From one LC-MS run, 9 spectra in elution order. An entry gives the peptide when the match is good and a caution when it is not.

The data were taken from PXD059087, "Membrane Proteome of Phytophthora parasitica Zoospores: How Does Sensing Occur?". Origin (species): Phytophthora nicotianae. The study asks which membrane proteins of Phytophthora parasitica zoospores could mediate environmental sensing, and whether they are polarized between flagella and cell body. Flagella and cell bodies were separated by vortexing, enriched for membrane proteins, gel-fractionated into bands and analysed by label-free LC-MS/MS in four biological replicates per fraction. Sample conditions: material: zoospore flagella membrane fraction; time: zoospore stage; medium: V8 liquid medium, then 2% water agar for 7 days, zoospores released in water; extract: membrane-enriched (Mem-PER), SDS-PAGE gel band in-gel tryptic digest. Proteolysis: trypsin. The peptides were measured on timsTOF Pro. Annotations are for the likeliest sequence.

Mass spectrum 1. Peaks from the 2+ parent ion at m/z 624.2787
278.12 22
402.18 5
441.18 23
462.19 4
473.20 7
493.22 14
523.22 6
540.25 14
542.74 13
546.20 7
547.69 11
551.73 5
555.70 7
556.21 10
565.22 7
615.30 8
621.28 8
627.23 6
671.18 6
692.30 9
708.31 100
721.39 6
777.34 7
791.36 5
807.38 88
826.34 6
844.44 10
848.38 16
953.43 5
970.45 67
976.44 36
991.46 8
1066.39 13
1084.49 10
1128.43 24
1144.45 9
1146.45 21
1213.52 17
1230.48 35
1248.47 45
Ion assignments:
493.22: y_4
621.28: y_5
708.31: y_6
807.38: y_7
970.45: y_8
1084.49: y_9
542.74: y_9++
278.12: b_2
441.18: b_3
540.25: b_4
953.43: y_8-NH3
523.22: b_4-NH3
Ranking: {"YNYVSQC[Carbamidomethyl]SGR[Methyl]": "fairly high"}
Mods: carbamidomethylation on C7 and methylation on R10
Precursor mass error: +2.2 ppm

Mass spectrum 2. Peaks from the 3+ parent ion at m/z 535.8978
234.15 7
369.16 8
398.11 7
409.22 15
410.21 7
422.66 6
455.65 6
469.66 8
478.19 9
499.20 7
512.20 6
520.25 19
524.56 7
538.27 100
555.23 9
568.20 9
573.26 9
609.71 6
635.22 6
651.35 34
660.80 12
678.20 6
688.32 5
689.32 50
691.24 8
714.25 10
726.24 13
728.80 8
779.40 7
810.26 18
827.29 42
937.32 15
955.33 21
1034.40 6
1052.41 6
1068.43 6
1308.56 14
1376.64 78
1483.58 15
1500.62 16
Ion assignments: no assignments
Ranking: not identified

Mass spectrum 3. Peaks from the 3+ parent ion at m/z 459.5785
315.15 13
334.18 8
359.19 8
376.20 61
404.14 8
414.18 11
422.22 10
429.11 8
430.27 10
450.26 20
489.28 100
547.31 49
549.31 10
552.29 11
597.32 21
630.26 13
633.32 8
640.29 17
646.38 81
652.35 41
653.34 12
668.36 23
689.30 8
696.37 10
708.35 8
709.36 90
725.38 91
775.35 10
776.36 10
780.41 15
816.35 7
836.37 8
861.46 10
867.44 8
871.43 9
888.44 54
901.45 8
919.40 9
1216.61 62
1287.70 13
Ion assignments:
376.20: y_3
489.28: y_4
652.35: y_5
709.36: y_6
780.41: y_7
450.26: b_4
597.32: b_5
668.36: b_6
725.38: b_7
888.44: b_8
708.35: b_7-NH3
871.43: b_8-NH3
Ranking: {"LAHQFAGYISNR": "fairly high"}
Mods: none
Precursor mass error: +10.1 ppm

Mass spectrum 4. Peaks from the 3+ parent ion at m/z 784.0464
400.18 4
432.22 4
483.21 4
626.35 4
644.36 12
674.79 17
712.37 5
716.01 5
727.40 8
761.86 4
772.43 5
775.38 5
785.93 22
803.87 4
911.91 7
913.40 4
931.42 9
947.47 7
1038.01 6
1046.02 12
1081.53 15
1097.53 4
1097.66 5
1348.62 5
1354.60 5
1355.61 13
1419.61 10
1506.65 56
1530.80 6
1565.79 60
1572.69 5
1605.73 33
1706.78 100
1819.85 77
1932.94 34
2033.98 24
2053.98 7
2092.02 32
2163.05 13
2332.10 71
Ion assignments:
674.79: y_13++
1419.61: y_14
1506.65: y_15
1605.73: y_16
1706.78: y_17
1819.85: y_18
1932.94: y_19
2033.98: y_20
1046.02: y_21++
1081.53: y_22++
644.36: b_7
400.18: b_5-H2O
626.35: b_7-H2O
727.40: b_8-H2O
Ranking: {"TSAGTLLTVSAADGSTHAC[Carbamidomethyl]VSDTK": "fairly high"}
Mods: carbamidomethylation on C19
Precursor mass error: +2.4 ppm

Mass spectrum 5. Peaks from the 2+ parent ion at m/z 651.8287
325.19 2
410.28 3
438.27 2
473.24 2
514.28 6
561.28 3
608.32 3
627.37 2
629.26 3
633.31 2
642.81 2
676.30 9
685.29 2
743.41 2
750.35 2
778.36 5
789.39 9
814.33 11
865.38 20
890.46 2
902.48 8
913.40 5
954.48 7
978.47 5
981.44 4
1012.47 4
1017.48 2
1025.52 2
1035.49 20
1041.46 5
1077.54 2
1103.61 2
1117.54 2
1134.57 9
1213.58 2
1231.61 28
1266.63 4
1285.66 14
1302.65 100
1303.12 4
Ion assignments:
778.36: y_6
865.38: y_7
978.47: y_8
1035.49: y_9
1134.57: y_10
1231.61: y_11
325.19: b_4
438.27: b_5
1017.48: y_9-H2O
1117.54: y_10-NH3
1213.58: y_11-H2O
410.28: a_5
642.81: parent-H2O++
1302.65: parent
Ranking: {"APVGLSTWN[Deamidated]NSR": "low", "APVGLSTWNN[Deamidated]SR": "low"}
The peaks do not settle the modification site.

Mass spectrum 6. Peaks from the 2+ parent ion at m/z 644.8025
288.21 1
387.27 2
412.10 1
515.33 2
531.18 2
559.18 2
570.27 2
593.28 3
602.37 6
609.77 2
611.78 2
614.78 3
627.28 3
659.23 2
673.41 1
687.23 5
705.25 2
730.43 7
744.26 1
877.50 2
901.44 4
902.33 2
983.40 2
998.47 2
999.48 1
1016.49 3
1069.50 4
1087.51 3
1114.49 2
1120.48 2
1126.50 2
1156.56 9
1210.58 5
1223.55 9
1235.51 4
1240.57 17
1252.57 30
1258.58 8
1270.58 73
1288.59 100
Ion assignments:
288.21: y_2
387.27: y_3
515.33: y_4
602.37: y_5
673.41: y_6
730.43: y_7
877.50: y_8
1016.49: y_9
1087.51: y_10
412.10: b_4
559.18: b_5
687.23: b_7
902.33: b_9
1114.49: b_11
998.47: y_9-H2O
1069.50: y_10-H2O
1156.56: y_11-H2O
983.40: b_10-H2O
1288.59: parent
Ranking: {"NSADFGASQVLR and an aluminium ion in place of three protons (+23.958 Da), position not fixed by the fragments": "low"}

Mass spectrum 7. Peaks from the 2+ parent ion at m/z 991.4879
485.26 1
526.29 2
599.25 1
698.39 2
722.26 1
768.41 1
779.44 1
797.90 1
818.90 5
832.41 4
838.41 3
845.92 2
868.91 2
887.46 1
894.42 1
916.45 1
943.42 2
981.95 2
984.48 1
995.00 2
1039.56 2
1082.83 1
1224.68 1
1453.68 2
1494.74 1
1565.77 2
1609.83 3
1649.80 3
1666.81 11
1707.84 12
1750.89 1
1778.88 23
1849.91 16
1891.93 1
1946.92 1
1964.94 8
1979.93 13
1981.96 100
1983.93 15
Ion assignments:
943.42: y_10
1666.81: y_16
526.29: b_5
779.44: b_7
1039.56: b_9
1494.74: b_13
1565.77: b_14
818.90: b_15++
1707.84: b_16
1778.88: b_17
1849.91: b_18
1649.80: y_16-NH3
845.92: b_16-NH3++
916.45: b_18-H2O++
1981.96: parent
Ranking: {"LSDPLPRPYPNDEAAAAAN": "high"}
Mods: none
Precursor mass error: +3.6 ppm

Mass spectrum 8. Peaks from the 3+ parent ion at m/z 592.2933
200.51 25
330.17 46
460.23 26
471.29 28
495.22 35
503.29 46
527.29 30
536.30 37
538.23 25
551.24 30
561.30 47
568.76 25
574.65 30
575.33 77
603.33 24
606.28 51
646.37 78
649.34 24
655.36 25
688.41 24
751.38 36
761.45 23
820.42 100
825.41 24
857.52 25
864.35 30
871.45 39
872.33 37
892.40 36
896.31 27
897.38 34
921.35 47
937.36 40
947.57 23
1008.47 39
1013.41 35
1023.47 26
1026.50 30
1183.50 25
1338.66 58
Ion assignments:
575.33: y_5
646.37: y_6
820.42: y_7
495.22: y_9-NH3++
751.38: b_8-H2O
1183.50: b_12-NH3
Ranking: {"GVNNVGVEGEC[Propionamide]AFGVPR": "low"}

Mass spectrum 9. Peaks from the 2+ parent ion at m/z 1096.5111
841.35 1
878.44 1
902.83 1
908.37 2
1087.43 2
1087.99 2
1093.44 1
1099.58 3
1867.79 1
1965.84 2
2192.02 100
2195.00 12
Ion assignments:
908.37: y_8
1093.44: y_11
1965.84: y_19
1099.58: b_10
1087.99: parent-NH3++
2192.02: parent
Ranking: {"ILVGYNN[Deamidated]NPIGGAESSEDEGR": "very low", "ILVGYN[Deamidated]NNPIGGAESSEDEGR": "very low", "ILVGYNNN[Deamidated]PIGGAESSEDEGR": "very low"}
The peaks do not settle the modification site.